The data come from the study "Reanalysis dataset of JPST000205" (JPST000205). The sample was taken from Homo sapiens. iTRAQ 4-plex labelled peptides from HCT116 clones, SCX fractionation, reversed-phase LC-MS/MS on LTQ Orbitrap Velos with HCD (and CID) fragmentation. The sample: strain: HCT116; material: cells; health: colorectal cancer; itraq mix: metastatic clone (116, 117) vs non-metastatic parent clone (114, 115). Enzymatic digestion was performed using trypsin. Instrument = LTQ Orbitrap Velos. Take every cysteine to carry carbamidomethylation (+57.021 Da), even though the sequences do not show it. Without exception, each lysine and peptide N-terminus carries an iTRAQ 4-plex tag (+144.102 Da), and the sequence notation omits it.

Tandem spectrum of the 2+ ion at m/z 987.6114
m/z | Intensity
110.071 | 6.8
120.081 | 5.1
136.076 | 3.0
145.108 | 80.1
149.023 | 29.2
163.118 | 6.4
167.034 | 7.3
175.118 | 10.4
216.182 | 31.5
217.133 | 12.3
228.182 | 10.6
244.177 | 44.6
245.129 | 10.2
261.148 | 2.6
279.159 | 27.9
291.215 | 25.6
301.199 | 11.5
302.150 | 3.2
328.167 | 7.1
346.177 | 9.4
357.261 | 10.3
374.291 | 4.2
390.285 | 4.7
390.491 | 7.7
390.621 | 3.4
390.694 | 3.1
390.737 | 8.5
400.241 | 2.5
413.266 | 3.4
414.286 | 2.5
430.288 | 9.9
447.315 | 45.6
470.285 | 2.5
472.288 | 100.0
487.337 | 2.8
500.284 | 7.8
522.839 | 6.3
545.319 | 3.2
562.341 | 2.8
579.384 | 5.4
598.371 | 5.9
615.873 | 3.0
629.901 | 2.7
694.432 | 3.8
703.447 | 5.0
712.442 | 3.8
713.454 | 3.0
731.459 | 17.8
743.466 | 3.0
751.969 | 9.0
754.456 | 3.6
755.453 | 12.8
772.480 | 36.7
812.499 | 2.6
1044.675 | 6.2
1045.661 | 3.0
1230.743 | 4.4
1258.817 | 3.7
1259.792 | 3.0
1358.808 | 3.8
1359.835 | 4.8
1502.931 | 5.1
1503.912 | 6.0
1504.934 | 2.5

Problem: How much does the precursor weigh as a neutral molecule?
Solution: 1973.208 Da, found by subtracting 1.00728 from the m/z and multiplying the difference by 2.

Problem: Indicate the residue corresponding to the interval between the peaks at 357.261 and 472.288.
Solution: The observed gap, 115.027, agrees with the residue mass of aspartate (D), 115.027.

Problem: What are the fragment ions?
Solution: 291.22 y(1)+, 447.32 y(2)+, 562.34 y(3)+, 772.48 y(5)+, 1044.68 y(6)+, 522.84 y(6)++, 579.38 y(7)++, 1258.82 y(8)+, 629.90 y(8)++, 703.45 y(9)++, 1502.93 y(10)+, 751.97 y(10)++, 244.18 b(1)+, 357.26 b(2)+, 472.29 b(3)+, 430.29 y(2)-NH3+, 545.32 y(3)-NH3+, 755.45 y(5)-NH3+, 694.43 y(9)-H2O++, 216.18 a(1)+, 217.13 internal PF-CO, 245.13 internal PF, 328.17 internal PFT-H2O, 346.18 internal PFT, 487.34 internal TIK, 598.37 internal KPLD, 731.46 internal PFTIK, 120.08 immonium F, 145.11 intact tag

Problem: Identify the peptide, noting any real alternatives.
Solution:
  VLDPFTIKPLDRK [0.99]

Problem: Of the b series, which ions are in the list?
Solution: b1, b2 and b3.